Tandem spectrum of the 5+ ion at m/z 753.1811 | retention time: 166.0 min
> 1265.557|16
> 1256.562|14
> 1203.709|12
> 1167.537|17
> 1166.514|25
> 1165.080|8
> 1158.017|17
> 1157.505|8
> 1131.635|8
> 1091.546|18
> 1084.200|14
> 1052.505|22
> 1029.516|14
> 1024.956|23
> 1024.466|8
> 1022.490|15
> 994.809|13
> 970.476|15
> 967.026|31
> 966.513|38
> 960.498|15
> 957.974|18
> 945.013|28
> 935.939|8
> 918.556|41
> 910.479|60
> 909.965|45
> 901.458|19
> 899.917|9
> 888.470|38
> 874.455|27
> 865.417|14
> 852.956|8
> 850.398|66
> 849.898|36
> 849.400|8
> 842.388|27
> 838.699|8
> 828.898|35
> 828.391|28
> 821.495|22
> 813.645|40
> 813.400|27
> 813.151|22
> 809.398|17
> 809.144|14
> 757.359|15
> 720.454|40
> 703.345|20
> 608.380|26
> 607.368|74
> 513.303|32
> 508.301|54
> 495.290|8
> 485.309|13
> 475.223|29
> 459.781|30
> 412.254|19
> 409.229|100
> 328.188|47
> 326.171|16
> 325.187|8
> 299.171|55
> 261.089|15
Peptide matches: {"GLQLTPGIGGM[Oxidation]QQHFFDDEDRTVPSTPTLVVPHR": "high"}
Molecular formula: C165H257N47O52S | Mass error: +1.6 ppm | Bonds covered: 10 of 33 | From protein: Nucleoprotein TPR (TPR, P12270) | Neutral mass: 3760.869 Da
What each peak is: y3 at 409.229 | y4 at 508.301 | y5 at 607.368 | y6 at 720.454 | y7 at 821.495 | y8 at 918.556 | y8++ at 459.781 | y26+++ at 994.809 | b3 at 299.171 | b4 at 412.254 | b5 at 513.303 | b29+++ at 1052.505 | b5-H2O at 495.290 | a5 at 485.309 | internal PGIG at 325.187

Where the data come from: The sample was taken from Homo sapiens. Recorded for this sample: strain: LoVo. For digestion, trypsin was used. The data were collected using HCD fragmentation.